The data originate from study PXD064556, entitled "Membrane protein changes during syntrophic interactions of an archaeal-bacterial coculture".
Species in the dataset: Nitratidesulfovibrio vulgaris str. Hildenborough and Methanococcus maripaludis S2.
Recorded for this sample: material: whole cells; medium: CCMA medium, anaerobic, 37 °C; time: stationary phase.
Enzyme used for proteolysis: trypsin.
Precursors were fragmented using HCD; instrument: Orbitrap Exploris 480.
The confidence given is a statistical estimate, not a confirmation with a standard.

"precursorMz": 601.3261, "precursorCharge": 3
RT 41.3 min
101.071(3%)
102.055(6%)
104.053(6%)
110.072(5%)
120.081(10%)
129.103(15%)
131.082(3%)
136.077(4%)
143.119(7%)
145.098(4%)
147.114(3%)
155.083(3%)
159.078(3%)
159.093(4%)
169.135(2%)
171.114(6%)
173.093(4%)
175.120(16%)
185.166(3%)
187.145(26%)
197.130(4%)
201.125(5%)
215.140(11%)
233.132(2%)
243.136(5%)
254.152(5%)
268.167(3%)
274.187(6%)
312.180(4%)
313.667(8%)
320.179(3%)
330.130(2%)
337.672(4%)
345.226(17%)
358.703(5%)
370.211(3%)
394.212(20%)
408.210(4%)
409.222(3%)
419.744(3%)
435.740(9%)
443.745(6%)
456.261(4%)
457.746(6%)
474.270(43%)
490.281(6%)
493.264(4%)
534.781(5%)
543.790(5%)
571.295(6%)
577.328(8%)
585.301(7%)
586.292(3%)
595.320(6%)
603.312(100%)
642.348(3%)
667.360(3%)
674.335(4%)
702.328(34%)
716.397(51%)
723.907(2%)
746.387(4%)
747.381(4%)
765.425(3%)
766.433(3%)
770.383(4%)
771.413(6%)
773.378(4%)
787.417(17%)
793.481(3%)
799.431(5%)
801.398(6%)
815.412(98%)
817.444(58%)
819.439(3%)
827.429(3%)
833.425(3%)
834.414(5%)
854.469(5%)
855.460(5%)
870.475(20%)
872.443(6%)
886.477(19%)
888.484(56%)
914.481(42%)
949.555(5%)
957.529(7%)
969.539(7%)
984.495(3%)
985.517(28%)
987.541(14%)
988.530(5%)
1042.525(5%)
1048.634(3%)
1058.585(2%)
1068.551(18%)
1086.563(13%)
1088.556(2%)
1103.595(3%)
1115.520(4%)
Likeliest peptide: GLERDMLVATLEEAVR
Reliability: 0.99
Modifications: none | Theoretical neutral mass: 1800.9404 Da | Precursor mass error: +8.9 ppm | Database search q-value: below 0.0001 | Protein match: Transcription termination/antitermination protein NusA (nusA, Q72EQ9) | Protein positions: 17-32 | Precursor neutral mass: 1800.956 Da | Residues whose order the peaks leave open: G1-L2, E3-R4, D5-M6
Ion assignments:
603.312 y(5)
815.412 b(7)
817.444 y(7)
888.484 y(8)
716.397 y(6)
474.270 y(4)
914.481 b(8)
702.328 b(6)
985.517 b(9)
187.145 internal TL-CO
870.475 y(8)-H2O
1068.551 b(10)-H2O
345.226 y(3)
787.417 a(7)
175.120 y(1)
1086.563 b(10)
215.140 internal TL
435.740 y(8)-H2O++
143.119 a(2)
585.301 y(5)-H2O
969.539 y(9)-H2O
957.529 a(9)
595.320 p-H2O+++
457.746 b(8)++
104.053 imm(M)
171.114 b(2)
102.055 imm(E)
274.187 y(2)
534.781 b(10)-H2O++
799.431 y(7)-H2O
243.136 internal LE
358.703 y(6)++
543.790 b(10)++
173.093 internal AT
197.130 internal TL-H2O
408.210 b(7)++
493.264 b(9)++
674.335 a(6)
456.261 b(4)
145.098 internal AT-CO
409.222 y(7)++
155.083 internal AT-H2O
330.130 internal EEA